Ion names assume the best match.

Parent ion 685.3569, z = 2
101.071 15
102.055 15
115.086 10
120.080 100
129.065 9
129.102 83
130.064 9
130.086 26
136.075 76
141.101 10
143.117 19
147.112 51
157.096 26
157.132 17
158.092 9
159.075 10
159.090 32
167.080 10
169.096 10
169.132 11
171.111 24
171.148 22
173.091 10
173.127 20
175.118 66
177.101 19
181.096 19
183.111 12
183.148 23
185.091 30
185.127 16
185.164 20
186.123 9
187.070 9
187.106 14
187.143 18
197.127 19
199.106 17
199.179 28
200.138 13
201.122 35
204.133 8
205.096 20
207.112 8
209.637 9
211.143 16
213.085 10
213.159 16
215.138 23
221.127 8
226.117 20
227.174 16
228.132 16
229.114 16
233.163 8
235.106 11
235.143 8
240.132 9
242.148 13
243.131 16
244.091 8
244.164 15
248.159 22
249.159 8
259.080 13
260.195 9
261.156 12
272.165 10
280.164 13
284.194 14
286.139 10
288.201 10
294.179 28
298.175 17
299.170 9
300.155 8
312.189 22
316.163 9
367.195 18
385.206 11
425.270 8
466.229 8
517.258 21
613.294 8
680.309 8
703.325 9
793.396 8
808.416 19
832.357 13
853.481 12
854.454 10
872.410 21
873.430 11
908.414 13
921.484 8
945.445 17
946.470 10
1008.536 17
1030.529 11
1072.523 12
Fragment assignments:
147.112	y1 +K
248.159	y2 +T
466.229	y4 +AM[Oxidation]
613.294	y5 +F
872.410	y8 +STA
1072.523	y10 +SI
185.091	b2 +SP
298.175	b3 +L
385.206	b4 +S
129.102	y1-H2O
130.086	y1-NH3
808.416	y8-CH4SO
1008.536	y10-CH4SO
167.080	b2-H2O
280.164	b3-H2O
367.195	b4-H2O
157.096	a2
120.080	immonium F
Candidate: SPLSISTAFAM[Oxidation]TK
P(correct): 99%
Elemental formula: C60H100N14O20S; Calculated mass: 1368.6959 Da; Bond coverage: 8 of 12; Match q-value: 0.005; Precursor neutral mass: 1368.699 Da

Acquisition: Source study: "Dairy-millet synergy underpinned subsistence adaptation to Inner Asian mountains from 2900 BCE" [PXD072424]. Derived from Homo sapiens. Palaeoproteomic analysis of archaeological human dental calculus from a long-used mountain cemetery, spanning about 3000 BCE to 1400 CE. It traces dairy consumption, including the milk species, over time alongside isotope evidence for millet consumption. Each run is calculus from one individual, with one individual injected twice. Recorded for this sample: material: dental calculus; extract: EDTA demineralization, FASP tryptic digest. Enzyme used for proteolysis: trypsin. Run on Q Exactive HF.